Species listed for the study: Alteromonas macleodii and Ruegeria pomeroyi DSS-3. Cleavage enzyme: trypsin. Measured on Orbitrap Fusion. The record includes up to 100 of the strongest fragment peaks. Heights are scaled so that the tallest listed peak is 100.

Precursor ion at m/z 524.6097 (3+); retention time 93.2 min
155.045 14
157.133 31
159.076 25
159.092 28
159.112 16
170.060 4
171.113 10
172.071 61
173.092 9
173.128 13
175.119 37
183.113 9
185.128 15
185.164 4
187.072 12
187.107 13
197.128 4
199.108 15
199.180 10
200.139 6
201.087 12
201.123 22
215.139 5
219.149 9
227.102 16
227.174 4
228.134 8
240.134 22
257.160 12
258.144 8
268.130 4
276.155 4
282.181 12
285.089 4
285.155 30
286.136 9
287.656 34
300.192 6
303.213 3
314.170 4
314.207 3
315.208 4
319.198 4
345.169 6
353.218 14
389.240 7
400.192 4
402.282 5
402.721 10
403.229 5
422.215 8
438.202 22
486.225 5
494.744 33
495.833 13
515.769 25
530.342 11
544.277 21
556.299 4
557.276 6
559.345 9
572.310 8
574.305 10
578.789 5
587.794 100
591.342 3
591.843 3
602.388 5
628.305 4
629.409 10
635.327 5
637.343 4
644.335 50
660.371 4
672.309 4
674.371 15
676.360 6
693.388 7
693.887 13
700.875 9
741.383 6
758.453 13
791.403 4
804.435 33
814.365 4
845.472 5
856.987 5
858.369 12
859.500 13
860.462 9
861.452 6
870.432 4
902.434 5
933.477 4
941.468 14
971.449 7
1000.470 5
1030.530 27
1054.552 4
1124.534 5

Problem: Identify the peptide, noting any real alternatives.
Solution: GNLLSVLGEDGARDR
Match confidence: 99%

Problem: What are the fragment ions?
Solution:
175.12	y1
574.31	y5
287.66	y5^2
345.17	y6^2
438.20	y8^2
494.74	y9^2
544.28	y10^2
587.79	y11^2
644.34	y12^2
700.88	y13^2
172.07	b2
285.16	b3
556.30	y5-18
557.28	y5-17
672.31	y6-17
858.37	y8-17
971.45	y9-17
486.23	y9-17^2
578.79	y11-18^2
635.33	y12-18^2
155.05	b2-17
268.13	b3-17
257.16	a3
282.18	int. LSV-18
300.19	int. LSV
314.21	int. LLS
400.19	int. DGAR
Further peaks fit a co-eluting peptide: GAVSLLPEPFREGAK, 3+, precursor 524.29. Ions: b3 228.13, y7 804.44, y8 933.48, y9 1030.53